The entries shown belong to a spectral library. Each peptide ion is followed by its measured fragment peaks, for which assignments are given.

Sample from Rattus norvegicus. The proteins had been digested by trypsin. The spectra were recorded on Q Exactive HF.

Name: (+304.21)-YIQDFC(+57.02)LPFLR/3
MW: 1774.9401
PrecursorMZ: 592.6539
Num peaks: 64
110.071 4
115.086 2
116.016 2
120.081 78 immonium F
136.076 6 immonium Y
158.092 3 y(1)-17
165.102 4
175.119 20 y(1)
211.144 2 internal LP
217.097 3
217.133 9 internal PF-28
226.082 3
227.066 4
230.170 3
233.165 2
233.180 2
235.108 7
242.150 2 internal IQ
244.093 9 internal QD
245.128 9 internal PF
246.127 7
271.176 6 y(2)-17
288.203 4 y(2)
305.214 9 tag ion
308.106 3 internal FC(+57.02)
323.225 2
332.124 4
340.150 3
357.176 3 internal IQD
358.212 6 internal LPF
408.259 2
418.245 3 y(3)-17
435.271 9 y(3)
436.254 2
440.283 15 a(1)
451.320 10
467.274 4
468.277 81 b(1)
508.341 2
515.297 15 y(4)-17
532.324 100 y(4)
535.323 2
553.367 6 a(2)
580.360 6
581.361 54 b(2)
598.388 5
628.379 3 y(5)-17
645.408 37 y(5)
693.447 2
709.420 20 b(3)
780.478 3
788.411 3 y(6)-17
805.438 57 y(6)
807.419 8 b(4)-17
823.445 3
824.447 68 b(4)
943.519 4 a(5)
952.506 21 y(7)
971.515 11 b(5)
1040.536 10
1067.534 23 y(8)
1103.552 3 a(6)
1131.546 3 b(6)
2095.192 2
Reliability: firm

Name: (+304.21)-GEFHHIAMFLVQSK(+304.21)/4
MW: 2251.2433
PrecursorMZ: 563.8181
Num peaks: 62
110.071 26 immonium H
117.102 2
120.081 17 immonium F
136.076 5
171.076 3
185.165 1
194.647 2
199.071 2
223.155 1 internal HI-28
226.164 2 y(1)^2
228.134 2 internal VQ
229.100 1
230.170 3
233.180 1
251.150 2 internal HI
261.160 1 internal FL
304.177 1
305.214 5 tag ion
316.190 2
322.187 1 internal HIA
388.289 2
389.149 1
418.298 1
450.317 1
451.320 26 y(1)
453.227 1 internal HIAM
456.234 3
491.278 4 b(2)
520.342 2 y(2)-18
537.349 2
538.352 41 y(2)
548.335 1
566.347 1
598.388 2
631.373 2
638.346 5 b(3)
648.400 12 y(3)-18
649.383 13 y(3)-17
663.364 1
666.410 18 y(3)
680.390 2
716.311 2
747.410 6 a(4)
765.478 2 y(4)
774.403 2
775.406 41 b(4)
868.474 1
884.470 12 a(5)
912.464 55 b(5)
997.553 9 a(6)
1007.539 1 b(6)-18
1025.548 41 b(6)
1068.592 2 a(7)
1078.575 2 b(7)-18
1096.585 100 b(7)
1199.634 11 a(8)
1217.571 2
1227.625 66 b(8)
1346.699 25 a(9)
1374.694 39 b(9)
1459.783 4 a(10)
1487.778 9 b(10)
Reliability: firm

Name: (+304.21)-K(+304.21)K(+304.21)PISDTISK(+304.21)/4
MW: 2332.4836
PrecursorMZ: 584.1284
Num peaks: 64
110.071 30
120.081 6
136.076 6
141.102 6
159.076 6
159.092 4
175.119 5
186.124 11
230.170 15
232.177 4
233.180 6
305.215 13 tag ion
323.225 37
388.288 9
440.283 23
451.320 28 y(1)
522.357 7
538.352 23 y(2)
548.373 12
626.347 4
651.436 6 y(3)
659.417 6
716.463 4
752.485 14 y(4)
954.545 8 y(6)
1011.127 46
1164.679 10 y(8)
1169.819 7 b(2)
1207.632 4
1223.834 5
1257.676 10
1321.673 9
1368.709 5
1385.737 11
1421.880 9
1424.890 16
1432.709 4
1449.734 8
1526.934 5
1555.837 4
1582.016 30 b(6)
1640.021 7
1642.877 4
1651.903 5
1678.826 6
1683.062 17 b(7)
1750.017 5
1796.149 9 b(8)
1940.180 4
1948.206 10
1994.202 8
2006.229 4
2010.219 7
2013.220 35
2029.289 4
2041.214 7
2051.246 5
2103.327 8
2154.334 5
2158.352 7
2172.354 53
2176.368 100
2205.361 5
2332.492 52
Reliability: firm